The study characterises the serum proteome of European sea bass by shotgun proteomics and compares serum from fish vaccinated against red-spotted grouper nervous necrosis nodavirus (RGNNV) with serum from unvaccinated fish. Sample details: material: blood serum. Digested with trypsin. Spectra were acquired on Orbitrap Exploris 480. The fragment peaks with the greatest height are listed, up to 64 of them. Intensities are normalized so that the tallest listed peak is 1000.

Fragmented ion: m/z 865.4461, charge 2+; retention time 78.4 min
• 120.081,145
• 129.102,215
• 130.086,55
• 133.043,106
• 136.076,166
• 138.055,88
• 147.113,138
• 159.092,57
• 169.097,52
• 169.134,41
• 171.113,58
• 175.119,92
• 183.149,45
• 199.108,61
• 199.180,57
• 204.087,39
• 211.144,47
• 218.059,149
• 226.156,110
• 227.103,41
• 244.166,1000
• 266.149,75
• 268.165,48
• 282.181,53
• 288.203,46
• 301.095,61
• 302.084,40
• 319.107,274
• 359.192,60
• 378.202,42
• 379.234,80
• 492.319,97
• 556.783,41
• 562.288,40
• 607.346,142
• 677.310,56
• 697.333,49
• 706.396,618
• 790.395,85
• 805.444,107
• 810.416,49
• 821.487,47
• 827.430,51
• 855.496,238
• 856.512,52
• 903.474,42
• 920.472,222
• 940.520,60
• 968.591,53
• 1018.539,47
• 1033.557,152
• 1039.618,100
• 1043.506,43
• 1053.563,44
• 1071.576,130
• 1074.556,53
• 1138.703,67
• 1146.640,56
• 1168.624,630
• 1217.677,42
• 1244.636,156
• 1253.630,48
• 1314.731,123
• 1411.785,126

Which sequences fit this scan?
* C(cam)GTPPALIN(deam)GYILDPK [0.99]

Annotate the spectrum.
147.113 y1, 244.166 y2, 359.192 y3, 805.444 y7, 920.472 y8, 1033.557 y9, 1146.640 y10, 1217.677 y11, 1314.731 y12, 1411.785 y13, 706.396 y13++, 218.059 b2, 319.107 b3, 697.333 b7, 810.416 b8, 129.102 y1-H2O, 130.086 y1-NH3, 226.156 y2-H2O, 301.095 b3-H2O, 133.043 a1, 169.097 internal-PA, 171.113 internal-TP-CO, 199.108 internal-TP, 266.149 internal-PPA, 282.181 internal-PAL, 379.234 internal-PPAL, 492.319 internal-PPALI, 607.346 internal-PPALIN(deam), 136.076 Imm-Y

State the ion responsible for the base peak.
m/z 244.166 is labelled y2, which refers to the last 2 residues (PK), charge 1+.

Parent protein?
Complement component C7 (c7a, A0A8C4FDD5), residues 614 to 629.

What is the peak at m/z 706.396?
The peak at m/z 706.396 belongs to y13++, i.e. the last 13 residues (PPALINGYILDPK), charge 2+.

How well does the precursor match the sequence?
The mass error is +1.1 ppm, as the calculated m/z is 865.4451.